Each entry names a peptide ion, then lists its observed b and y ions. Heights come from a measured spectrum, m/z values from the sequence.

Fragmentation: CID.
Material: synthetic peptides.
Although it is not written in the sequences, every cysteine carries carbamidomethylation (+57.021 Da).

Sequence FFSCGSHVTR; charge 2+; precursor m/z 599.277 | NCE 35
175.119	59	y1
276.167	175	y2
295.144	174	b2
300.167	7	y5 2+
328.677	17	y6 2+
375.235	102	y3
382.176	88	b3
412.163	5	b7 2+
452.209	877	y8 2+
461.697	5	b8 2+
512.221	141	b9 2+
512.294	141	y4
525.743	323	y9 2+
656.347	386	y6
686.260	23	b6
816.378	221	y7
823.319	81	b7
903.410	999	y8
922.388	145	b8
1023.435	87	b9
1050.479	59	y9

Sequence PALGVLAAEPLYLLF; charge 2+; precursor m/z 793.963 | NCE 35
279.170	179	y2
339.203	19	b4
392.254	96	y3
438.271	102	b5
551.355	162	b6
555.318	73	y4
622.392	182	b7
668.402	19	y5
693.429	923	b8
765.455	955	y6
822.472	840	b9
894.497	845	y7
919.525	6	b10
965.534	142	y8
1032.609	167	b11
1036.571	169	y9
1149.655	156	y10
1195.672	700	b12
1305.745	21	y12
1308.756	999	b13
1421.840	17	b14

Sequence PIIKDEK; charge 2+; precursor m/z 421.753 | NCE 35
147.113	66	y1
211.144	146	b2
260.142	12	y4 2+
276.155	615	y2
284.179	18	b5 2+
324.228	46	b3
373.226	53	y6 2+
391.182	104	y3
452.323	59	b4
519.277	109	y4
567.350	999	b5
632.361	370	y5
696.393	119	b6
745.445	49	y6

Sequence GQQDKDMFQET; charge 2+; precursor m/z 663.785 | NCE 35
186.087	1	b2
249.108	76	y2
279.138	2	b5 2+
314.146	19	b3
377.167	72	y3
402.171	2	b7 2+
429.173	29	b4
449.702	2	y7 2+
475.705	14	b8 2+
507.216	23	y8 2+
524.235	81	y4
539.735	145	b9 2+
557.268	63	b5
571.245	76	y9 2+
604.256	999	b10 2+
635.274	15	y10 2+
655.276	625	y5
672.295	38	b6
770.303	26	y6
803.335	203	b7
898.398	23	y7
950.404	324	b8
1013.424	43	y8
1078.462	380	b9
1141.483	56	y9
1207.505	8	b10

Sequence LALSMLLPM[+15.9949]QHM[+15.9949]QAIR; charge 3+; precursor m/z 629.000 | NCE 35
175.119	1	y1
185.128	28	b2
244.153	6	y4 2+
288.203	16	y2
298.213	50	b3
359.240	20	y3
385.245	96	b4
386.200	23	y6 2+
450.229	15	y7 2+
487.299	17	y4
516.285	146	b5
523.747	49	y8 2+
572.273	659	y9 2+
628.816	1	y10 2+
634.334	10	y5
685.358	759	y11 2+
742.453	175	b7
750.878	492	y12 2+
771.393	32	y6
794.394	999	y13 2+
799.399	21	b14 2+
839.506	8	b8
850.936	748	y14 2+
855.941	12	b15 2+
886.454	118	y15 2+
899.452	20	y7
986.541	5	b9
1046.487	9	y8
1114.600	4	b10
1143.540	12	y9
1256.624	1	y10
1526.753	1	b13

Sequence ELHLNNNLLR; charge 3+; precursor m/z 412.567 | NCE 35
144.605	1	y2 2+
175.119	29	y1
201.147	41	y3 2+
243.134	13	b2
247.142	5	b4 2+
258.169	14	y4 2+
288.203	258	y2
304.164	4	b5 2+
315.190	10	y5 2+
361.185	12	b6 2+
372.212	7	y6 2+
380.193	13	b3
401.287	999	y3
418.206	10	b7 2+
428.754	3	y7 2+
474.749	33	b8 2+
493.277	4	b4
497.283	14	y8 2+
515.330	26	y4
531.291	6	b9 2+
553.825	16	y9 2+
607.320	9	b5
629.373	3	y5
721.363	4	b6
743.416	1	y6
835.406	5	b7
856.500	1	y7
948.490	1	b8

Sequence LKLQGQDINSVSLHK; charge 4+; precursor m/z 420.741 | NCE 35
133.090	1	y3 3+
142.589	3	y2 2+
147.113	22	y1
195.124	7	y5 3+
199.132	8	y3 2+
224.134	5	y6 3+
242.168	222	b4 2+
242.186	222	b2
242.648	222	y4 2+
262.149	31	y7 3+
270.679	22	b5 2+
284.172	46	y2
292.182	25	y5 2+
334.708	93	b6 2+
335.698	56	y6 2+
338.186	50	y9 3+
355.270	31	b3
380.872	32	y10 3+
392.222	248	b7 2+
392.719	248	y7 2+
397.256	40	y3
399.879	113	y11 3+
448.764	21	b8 2+
449.261	201	y8 2+
483.329	74	b4
484.288	703	y4
505.785	113	b9 2+
506.775	875	y9 2+
522.958	999	y14 3+
540.350	271	b5
549.301	245	b10 2+
570.804	82	y10 2+
583.356	79	y5
599.315	346	y11 2+
642.351	4	b12 2+
668.409	24	b6
670.388	76	y6
719.886	22	y13 2+
767.423	9	b14 2+
783.436	35	b7
784.431	61	y7
896.520	14	b8
897.515	11	y8
1010.563	1	b9
1012.542	1	y9

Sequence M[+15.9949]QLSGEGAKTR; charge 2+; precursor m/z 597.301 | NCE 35
175.119	102	y1
276.101	397	b2
276.167	397	y2
331.185	80	y6 2+
389.185	382	b3
403.212	101	y8 2+
404.262	197	y3
459.754	195	y9 2+
475.299	115	y4
476.217	204	b4
510.245	82	b10 2+
523.783	121	y10 2+
532.320	526	y5
533.239	468	b5
661.363	87	y6
662.281	108	b6
718.384	452	y7
719.303	155	b7
790.340	241	b8
805.416	999	y8
918.435	642	b9
918.500	642	y9
1019.483	194	b10
1046.559	263	y10

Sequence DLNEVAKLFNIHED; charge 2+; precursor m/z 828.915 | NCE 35
263.087	18	y2
343.161	120	b3
400.146	536	y3
442.248	11	b8 2+
444.217	19	y7 2+
472.204	213	b4
508.264	24	y8 2+
513.230	120	y4
571.272	185	b5
593.317	30	y10 2+
627.273	357	y5
629.346	29	b11 2+
642.309	191	b6
657.838	83	y11 2+
697.875	545	b12 2+
714.859	241	y12 2+
762.396	999	b13 2+
770.404	72	b7
771.402	356	y13 2+
774.342	490	y6
883.488	362	b8
887.426	436	y7
1015.521	370	y8
1030.557	339	b9
1086.558	747	y9
1144.600	176	b10
1185.626	233	y10
1257.684	671	b11
1314.669	52	y11
1394.743	55	b12
1428.712	25	y12
1523.785	3	b13

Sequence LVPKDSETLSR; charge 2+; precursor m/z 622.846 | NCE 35
175.119	1	y1
213.160	7	b2
262.151	3	y2
277.171	1	b5 2+
303.166	1	y5 2+
310.213	4	b3
320.687	1	b6 2+
346.682	1	y6 2+
375.235	1	y3
385.208	2	b7 2+
404.196	1	y7 2+
438.307	1	b4
468.243	16	y8 2+
476.283	14	y4
492.274	1	b9 2+
516.770	999	y9 2+
553.334	5	b5
566.304	12	y10 2+
605.325	23	y5
640.366	3	b6
692.357	20	y6
769.409	5	b7
807.384	71	y7
870.457	1	b8
935.479	8	y8
983.541	2	b9
1032.532	70	y9
1070.573	15	b10
1131.600	1	y10